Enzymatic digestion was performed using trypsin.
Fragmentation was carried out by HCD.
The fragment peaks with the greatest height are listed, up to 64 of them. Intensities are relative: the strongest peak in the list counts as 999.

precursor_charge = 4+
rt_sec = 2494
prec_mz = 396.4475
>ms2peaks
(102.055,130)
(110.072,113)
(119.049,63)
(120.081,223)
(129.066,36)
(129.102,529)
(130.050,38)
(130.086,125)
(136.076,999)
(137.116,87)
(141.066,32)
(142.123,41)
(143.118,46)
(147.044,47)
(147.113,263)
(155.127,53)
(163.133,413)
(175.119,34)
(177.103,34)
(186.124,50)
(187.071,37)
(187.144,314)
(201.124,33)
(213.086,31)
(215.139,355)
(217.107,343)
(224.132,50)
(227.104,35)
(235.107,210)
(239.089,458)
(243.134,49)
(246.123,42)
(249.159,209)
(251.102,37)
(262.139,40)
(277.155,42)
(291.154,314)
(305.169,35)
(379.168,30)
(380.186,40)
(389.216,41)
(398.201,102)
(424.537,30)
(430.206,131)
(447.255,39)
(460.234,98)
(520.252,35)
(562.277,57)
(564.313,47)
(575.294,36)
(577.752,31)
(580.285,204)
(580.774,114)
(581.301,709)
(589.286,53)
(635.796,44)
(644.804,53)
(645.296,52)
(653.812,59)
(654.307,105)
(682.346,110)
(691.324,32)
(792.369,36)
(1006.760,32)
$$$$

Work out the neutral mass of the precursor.
That works out to 1581.761 Da: (m/z − 1.00728) × 4.

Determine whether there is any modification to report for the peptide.
Yes. Mods: deamidation on N9.

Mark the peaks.
147.113 (y1+); 262.139 (y2+); 447.255 (y4+); 224.132 (y4++); 562.277 (y5+); 691.324 (y6+); 792.369 (y7+); 589.286 (y10++); 653.812 (y11++); 277.155 (b2+); 129.102 (y1-H2O+); 130.086 (y1-NH3+); 580.285 (y10-H2O++); 580.774 (y10-NH3++); 644.804 (y11-H2O++); 249.159 (a2+); 102.055 (immonium E); 136.076 (immonium Y)

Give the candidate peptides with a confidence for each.
YLEEQKTEN[Deamidated]GKDK
Assignment confidence: very strong, 99%

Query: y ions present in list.
y1, y2, y4, y5, y6, y7, y10 and y11.